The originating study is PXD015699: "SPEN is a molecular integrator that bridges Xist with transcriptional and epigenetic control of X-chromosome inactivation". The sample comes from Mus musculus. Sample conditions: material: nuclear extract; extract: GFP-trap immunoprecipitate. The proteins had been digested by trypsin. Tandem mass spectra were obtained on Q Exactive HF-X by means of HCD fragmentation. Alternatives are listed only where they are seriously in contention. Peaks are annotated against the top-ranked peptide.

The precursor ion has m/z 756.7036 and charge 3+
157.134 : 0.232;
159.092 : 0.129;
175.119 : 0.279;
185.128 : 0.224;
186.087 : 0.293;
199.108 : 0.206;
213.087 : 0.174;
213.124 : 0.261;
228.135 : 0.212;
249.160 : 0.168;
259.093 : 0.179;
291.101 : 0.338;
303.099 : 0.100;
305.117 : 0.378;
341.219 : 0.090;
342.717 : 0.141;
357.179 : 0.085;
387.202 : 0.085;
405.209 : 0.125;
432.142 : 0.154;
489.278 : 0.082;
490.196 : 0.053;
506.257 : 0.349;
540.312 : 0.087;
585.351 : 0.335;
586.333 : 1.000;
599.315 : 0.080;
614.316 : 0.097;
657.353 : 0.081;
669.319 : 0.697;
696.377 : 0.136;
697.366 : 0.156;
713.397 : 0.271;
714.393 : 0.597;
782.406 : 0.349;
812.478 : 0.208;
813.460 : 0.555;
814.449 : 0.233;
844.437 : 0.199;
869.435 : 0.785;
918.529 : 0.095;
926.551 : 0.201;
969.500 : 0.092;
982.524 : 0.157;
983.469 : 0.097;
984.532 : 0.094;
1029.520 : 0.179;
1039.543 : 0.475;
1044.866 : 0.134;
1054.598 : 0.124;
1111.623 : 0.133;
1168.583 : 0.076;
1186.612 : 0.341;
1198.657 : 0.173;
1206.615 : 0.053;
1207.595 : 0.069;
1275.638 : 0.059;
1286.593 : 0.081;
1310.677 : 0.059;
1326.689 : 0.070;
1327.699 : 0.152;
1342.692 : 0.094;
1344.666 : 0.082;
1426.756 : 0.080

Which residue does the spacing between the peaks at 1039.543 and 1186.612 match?
Difference 147.069, in line with phenylalanine (F) (residue mass 147.068).

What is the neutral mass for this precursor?
(m/z − 1.00728) × 3 = 2267.089 Da.

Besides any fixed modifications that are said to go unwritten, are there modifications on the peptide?
No, none.

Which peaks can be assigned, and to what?
175.119: y1 +R; 405.209: y3 +TE; 506.257: y4 +T; 669.319: y5 +Y; 782.406: y6 +L; 869.435: y7 +S; 982.524: y8 +L; 1039.543: y9 +G; 1186.612: y10 +F; 1342.692: y12 +GV; 186.087: b2 +AN; 1286.593: b13; 387.202: y3-H2O

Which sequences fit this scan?
- ANPDPNTCLGVFGLSLYTTER, probability 0.99

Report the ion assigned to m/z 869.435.
Ion y7 is the peak at m/z 869.435: the last 7 residues (SLYTTER), charge 1+.